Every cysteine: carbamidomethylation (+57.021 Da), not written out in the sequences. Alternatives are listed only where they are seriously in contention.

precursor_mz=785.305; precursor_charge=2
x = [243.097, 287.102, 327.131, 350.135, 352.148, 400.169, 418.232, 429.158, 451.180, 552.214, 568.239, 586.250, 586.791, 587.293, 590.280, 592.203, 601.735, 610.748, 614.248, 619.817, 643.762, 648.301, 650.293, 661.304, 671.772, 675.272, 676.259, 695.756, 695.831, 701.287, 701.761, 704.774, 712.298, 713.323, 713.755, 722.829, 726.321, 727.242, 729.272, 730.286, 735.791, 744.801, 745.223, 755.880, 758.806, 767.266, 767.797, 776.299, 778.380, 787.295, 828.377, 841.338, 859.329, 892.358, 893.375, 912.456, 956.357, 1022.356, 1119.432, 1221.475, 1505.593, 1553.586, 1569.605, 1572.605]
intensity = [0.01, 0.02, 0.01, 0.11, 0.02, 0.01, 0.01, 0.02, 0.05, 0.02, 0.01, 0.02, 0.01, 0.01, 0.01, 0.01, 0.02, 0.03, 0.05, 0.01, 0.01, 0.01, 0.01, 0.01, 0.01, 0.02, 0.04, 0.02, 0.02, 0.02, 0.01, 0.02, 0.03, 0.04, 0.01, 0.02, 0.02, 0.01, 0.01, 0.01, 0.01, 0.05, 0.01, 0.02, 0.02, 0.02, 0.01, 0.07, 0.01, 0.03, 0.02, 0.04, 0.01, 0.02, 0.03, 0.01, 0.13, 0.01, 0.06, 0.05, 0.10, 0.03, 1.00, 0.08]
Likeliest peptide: YGETYDEM(ox)M(ox)EAAK
Certainty: near certain, 99%
Modified residues: oxidation on M8 and oxidation on M9; Molecular formula: C65H96N14O27S2; Calculated monoisotopic mass: 1568.6011 Da; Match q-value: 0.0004; Organism: Saccharomyces cerevisiae; Observed mass: 1568.595 Da
Peak assignments:
* 418.232 = y(4)
* 712.298 = y(6)
* 841.338 = y(7)
* 956.357 = y(8)
* 1119.432 = y(9)
* 610.748 = y(10)²⁺
* 675.272 = y(11)²⁺
* 350.135 = b(3)
* 451.180 = b(4)
* 614.248 = b(5)
* 729.272 = b(6)
* 648.301 = y(6)-CH4SO
* 601.735 = y(10)-H2O²⁺
* 586.250 = a(5)
* 776.299 = parent-H2O²⁺
* 1569.605 = parent

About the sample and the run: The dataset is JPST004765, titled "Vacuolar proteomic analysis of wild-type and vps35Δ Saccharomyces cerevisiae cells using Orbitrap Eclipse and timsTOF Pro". The sample derives from Saccharomyces cerevisiae. Sample details: strain: BY4741; material: isolated vacuoles; genotype: wild type; time: stationary phase. The digestion used trypsin.